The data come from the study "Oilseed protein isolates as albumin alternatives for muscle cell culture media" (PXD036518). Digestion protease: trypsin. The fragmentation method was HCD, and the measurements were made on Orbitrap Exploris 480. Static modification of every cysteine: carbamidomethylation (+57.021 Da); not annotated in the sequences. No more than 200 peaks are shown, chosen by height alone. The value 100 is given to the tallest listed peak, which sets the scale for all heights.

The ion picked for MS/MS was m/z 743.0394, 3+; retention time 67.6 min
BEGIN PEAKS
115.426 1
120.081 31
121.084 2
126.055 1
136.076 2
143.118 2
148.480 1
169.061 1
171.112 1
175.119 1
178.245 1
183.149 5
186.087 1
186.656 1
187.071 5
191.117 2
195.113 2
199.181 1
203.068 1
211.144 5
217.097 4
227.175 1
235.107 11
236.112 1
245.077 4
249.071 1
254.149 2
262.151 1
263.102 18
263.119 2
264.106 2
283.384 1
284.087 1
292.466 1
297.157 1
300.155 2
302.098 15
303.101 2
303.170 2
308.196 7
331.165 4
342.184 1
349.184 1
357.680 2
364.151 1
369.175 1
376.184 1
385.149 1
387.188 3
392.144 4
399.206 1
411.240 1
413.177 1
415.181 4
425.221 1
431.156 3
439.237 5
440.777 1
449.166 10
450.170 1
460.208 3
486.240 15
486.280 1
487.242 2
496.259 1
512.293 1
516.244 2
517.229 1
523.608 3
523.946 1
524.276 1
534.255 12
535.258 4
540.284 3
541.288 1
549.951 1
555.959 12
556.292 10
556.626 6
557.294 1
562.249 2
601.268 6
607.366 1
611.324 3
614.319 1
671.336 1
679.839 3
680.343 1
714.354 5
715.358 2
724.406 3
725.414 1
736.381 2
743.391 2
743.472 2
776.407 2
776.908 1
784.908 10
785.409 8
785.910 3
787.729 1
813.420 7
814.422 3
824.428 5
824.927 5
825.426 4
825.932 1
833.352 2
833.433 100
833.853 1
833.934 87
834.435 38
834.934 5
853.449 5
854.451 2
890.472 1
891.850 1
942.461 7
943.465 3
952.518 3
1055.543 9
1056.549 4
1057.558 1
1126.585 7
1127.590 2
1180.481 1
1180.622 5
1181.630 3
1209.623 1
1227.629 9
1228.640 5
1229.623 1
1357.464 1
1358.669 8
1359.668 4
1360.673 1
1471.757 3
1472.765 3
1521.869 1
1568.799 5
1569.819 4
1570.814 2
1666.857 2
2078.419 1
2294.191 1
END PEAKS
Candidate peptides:
1. FDEGLPPIMTALEVLDHSSR (prob. 99%)
Modifications: none; Theoretical neutral mass: 2226.0991 Da; Precursor error: -1.2 ppm; Bonds covered: 18 of 19; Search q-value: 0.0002; Neutral mass: 2226.096 Da; Order not fixed by the main ion series: F1-D2
Fragment annotation: {"120.08": "F immonium", "121.08": "F immonium 13C", "143.12": "int. GL-CO", "169.06": "int. EG-H2O", "171.11": "int. GL", "175.12": "y1", "183.15": "int. LP-CO", "187.07": "int. EG", "195.11": "int. PP", "211.14": "int. LP", "235.11": "a2", "236.11": "a2 13C", "245.08": "int. DE", "262.15": "y2", "263.10": "b2", "264.11": "b2 13C", "284.09": "int. DEG-H2O", "300.16": "int. EGL", "302.10": "int. DEG", "303.10": "int. DEG 13C", "308.20": "int. LPP", "342.18": "int. PIM", "349.18": "y3", "357.68": "y6^2+", "364.15": "a3", "392.14": "b3", "415.18": "int. DEGL", "431.16": "b4-H2O", "439.24": "int. PPIM", "449.17": "b4", "450.17": "b4 13C", "486.24": "y4", "487.24": "y4 13C", "534.26": "a5", "535.26": "a5 13C", "540.28": "int. PPIMT", "541.29": "int. PPIMT 13C", "562.25": "b5", "601.27": "y5", "611.32": "int. PPIMTA", "614.32": "y11^2+", "679.84": "y12^2+", "680.34": "y12^2+ 13C", "714.35": "y6", "715.36": "y6 13C", "736.38": "y13^2+", "784.91": "y14^2+", "785.41": "y14^2+ 13C", "785.91": "y14^2+ 13C2", "813.42": "y7", "814.42": "y7 13C", "824.43": "y15-H2O^2+", "824.93": "y15-H2O^2+ 13C", "825.43": "y15-H2O^2+ 13C2", "825.93": "y15-H2O^2+ 13C3", "833.43": "y15^2+", "833.93": "y15^2+ 13C", "834.44": "y15^2+ 13C2", "834.93": "y15^2+ 13C3", "942.46": "y8", "943.47": "y8 13C", "1055.54": "y9", "1056.55": "y9 13C", "1057.56": "y9 13C2", "1126.59": "y10", "1127.59": "y10 13C", "1209.62": "y11-H2O", "1227.63": "y11", "1228.64": "y11 13C", "1358.67": "y12", "1359.67": "y12 13C", "1360.67": "y12 13C2", "1471.76": "y13", "1472.77": "y13 13C", "1568.80": "y14"}